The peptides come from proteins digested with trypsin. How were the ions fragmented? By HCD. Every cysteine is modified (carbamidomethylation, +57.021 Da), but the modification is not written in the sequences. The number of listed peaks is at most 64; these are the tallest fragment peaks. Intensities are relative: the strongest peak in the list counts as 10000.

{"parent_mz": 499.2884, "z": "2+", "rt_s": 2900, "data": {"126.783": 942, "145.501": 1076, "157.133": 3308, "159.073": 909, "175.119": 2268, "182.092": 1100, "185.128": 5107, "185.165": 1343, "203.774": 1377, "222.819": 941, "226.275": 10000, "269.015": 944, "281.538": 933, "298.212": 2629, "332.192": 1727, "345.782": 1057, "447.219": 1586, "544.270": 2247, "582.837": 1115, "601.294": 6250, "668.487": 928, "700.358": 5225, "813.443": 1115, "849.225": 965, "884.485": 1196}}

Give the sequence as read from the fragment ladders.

The 2+ precursor ion, m/z 499.2884, has neutral mass 996.562 Da.

Reading from the C-terminal end, the y series starts at water plus a proton (19.018):
y 332.192: +313.174 = an open gap
y 447.219: +115.027 = maybe D
y 544.270: +97.051 = P
y 601.294: +57.024 = G
y 700.358: +99.064 = V
y 813.443: +113.085 = L/I
y 884.485: +71.042 = A
End of the y ladder to MH+: 113.08 = L/I

Here is the b series, read from the N-terminus and starting from a proton (1.007):
b2 185.128: +184.121 = a mass that would fit A + L/I
b3 298.212: +113.084 = L/I

Putting the steps together: LALVGP<115.027><313.174>. This is not a full sequence. L is written for L/I.

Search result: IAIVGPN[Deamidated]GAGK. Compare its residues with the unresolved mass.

Gap 115.027 -> N[Deamidated] (115.027)
Gap 313.174 -> GAGK (313.175)
Peptide mass: 996.560 Da (calculated).

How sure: very strong, 99%
Interpreted peaks: 157.133 a2; 185.128 b2; 298.212 b3; 332.192 y4; 447.219 y5; 544.270 y6; 601.294 y7; 700.358 y8; 813.443 y9; 884.485 y10